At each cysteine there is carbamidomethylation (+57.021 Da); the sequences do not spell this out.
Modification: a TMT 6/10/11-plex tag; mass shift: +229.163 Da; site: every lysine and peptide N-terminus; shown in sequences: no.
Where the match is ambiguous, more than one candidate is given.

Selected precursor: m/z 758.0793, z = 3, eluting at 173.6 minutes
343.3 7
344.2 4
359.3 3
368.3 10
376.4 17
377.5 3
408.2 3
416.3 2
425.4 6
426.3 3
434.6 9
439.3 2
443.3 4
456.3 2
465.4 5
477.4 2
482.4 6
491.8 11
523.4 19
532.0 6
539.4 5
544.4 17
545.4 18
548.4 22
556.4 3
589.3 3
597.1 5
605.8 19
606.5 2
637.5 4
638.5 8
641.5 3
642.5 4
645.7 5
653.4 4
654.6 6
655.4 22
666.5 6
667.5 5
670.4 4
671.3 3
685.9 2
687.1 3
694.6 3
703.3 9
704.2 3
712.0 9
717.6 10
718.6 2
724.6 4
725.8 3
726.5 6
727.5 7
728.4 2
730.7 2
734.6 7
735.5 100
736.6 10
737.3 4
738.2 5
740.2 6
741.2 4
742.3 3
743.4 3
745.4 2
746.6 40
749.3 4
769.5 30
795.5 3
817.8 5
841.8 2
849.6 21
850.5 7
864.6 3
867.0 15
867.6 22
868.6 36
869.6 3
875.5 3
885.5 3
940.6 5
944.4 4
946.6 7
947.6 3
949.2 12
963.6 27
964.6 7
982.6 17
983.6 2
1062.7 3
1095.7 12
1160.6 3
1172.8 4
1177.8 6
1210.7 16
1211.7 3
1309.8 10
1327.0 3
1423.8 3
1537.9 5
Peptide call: N(+0.98)AEPLINLDVNNPDFK
Probability correct: 60%
Alternative assignments: NAEPLIN(+0.98)LDVNNPDFK 35%
The site of the modification is ambiguous.
From protein: RNA transcription, translation and transport factor protein (RTRAF, Q9Y224); Neutral mass: 2271.216 Da
Explained peaks (first sequence): y4+ at 735.5, b6+ at 868.6, b12++ at 769.5, y6+ at 963.6, b10++ at 655.4, b8++ at 548.4, y5+ at 849.6, y2+ at 523.4, b9++ at 605.8, b3+ at 545.4, b7+ at 982.6, y1+ at 376.4, b9+ at 1210.7, b8+ at 1095.7, b15++ at 949.2, b7++ at 491.8, y4-H2O+ at 717.6, b10+ at 1309.8, y4++ at 368.3, y4+ iso1 at 736.6, y10++ at 703.3, y3+ at 638.5, y8+ at 1177.8, b12+ at 1537.9, b4+ at 642.5, b11+ at 1423.8, y7+ at 1062.7, b6+ iso1 at 869.6, y1+ iso1 at 377.5, b14++ at 875.5, b9+ iso1 at 1211.7, y13++ at 864.6, b2+ at 416.3, y4-H2O+ iso1 at 718.6, b7+ iso1 at 983.6

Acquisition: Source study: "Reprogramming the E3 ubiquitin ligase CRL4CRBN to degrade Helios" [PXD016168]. Material from Homo sapiens was analysed. Recorded for this sample: run type: fraction series; strain: Jurkat; material: cells; health: T-cell acute lymphoblastic leukemia cell line; time: 4 hours; tmt channels: vehicle (DMSO) x3, ALV1 1 µM, ALV2 1 µM; fraction: 18. Cleaved with trypsin. MS/MS on Orbitrap Fusion Lumos, fragmentation by CID. Fragment tolerance: 0.5 m/z.